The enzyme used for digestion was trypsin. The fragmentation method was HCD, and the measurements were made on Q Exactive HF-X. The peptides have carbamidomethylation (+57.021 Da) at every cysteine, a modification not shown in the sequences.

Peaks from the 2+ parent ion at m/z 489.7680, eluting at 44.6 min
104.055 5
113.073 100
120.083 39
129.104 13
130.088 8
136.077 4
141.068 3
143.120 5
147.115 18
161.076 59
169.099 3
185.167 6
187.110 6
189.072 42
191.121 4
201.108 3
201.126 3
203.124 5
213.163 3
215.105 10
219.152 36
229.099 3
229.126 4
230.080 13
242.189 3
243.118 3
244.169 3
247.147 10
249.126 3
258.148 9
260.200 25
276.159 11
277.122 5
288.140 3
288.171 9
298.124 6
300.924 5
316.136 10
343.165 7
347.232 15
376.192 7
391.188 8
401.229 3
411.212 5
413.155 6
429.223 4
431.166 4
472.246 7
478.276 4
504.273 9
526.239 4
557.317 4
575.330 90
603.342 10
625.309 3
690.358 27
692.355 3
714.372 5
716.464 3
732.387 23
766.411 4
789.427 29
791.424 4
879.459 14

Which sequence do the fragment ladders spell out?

Neutral precursor mass: 977.521 Da, from m/z 489.7680 at charge 2+.

y ladder (C-terminus first), start = water + proton (19.018):
y1 147.115: +128.097 = K
y2 276.159: +129.044 = E
y3 391.188: +115.029 = D
y4 504.273: +113.085 = L/I
y5 603.342: +99.069 = V
y6 732.387: +129.045 = E
y7 879.459: +147.072 = F
Between the last y ion and the whole peptide (MH+): 99.07 = V

b ions in order from the N-terminus, measured from a proton (1.007):
b2 247.147: +246.140 = a gap (could be F + V, in either order)
b3 376.192: +129.045 = E

matched_peptide = VFEVLDEK; calculated_mass = 977.507 Da. Caveat: nothing in these steps tells L from I.

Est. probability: 0.99
Interpreted peaks:
- immonium F, 120.083
- y1-H2O, 129.104
- y1-NH3, 130.088
- y1, 147.115
- a2, 219.152
- b2, 247.147
- y2-H2O, 258.148
- y2, 276.159
- b3, 376.192
- y3, 391.188
- y4, 504.273
- y5, 603.342
- y6-H2O, 714.372
- y6, 732.387
- y7, 879.459
Probably co-isolated: GMVDPMSIK (2+, m/z 489.25): b2 189.072, y2 260.200, b3 288.140, y3 347.232, y4 478.276, y5 575.330, y6 690.358, y7 789.427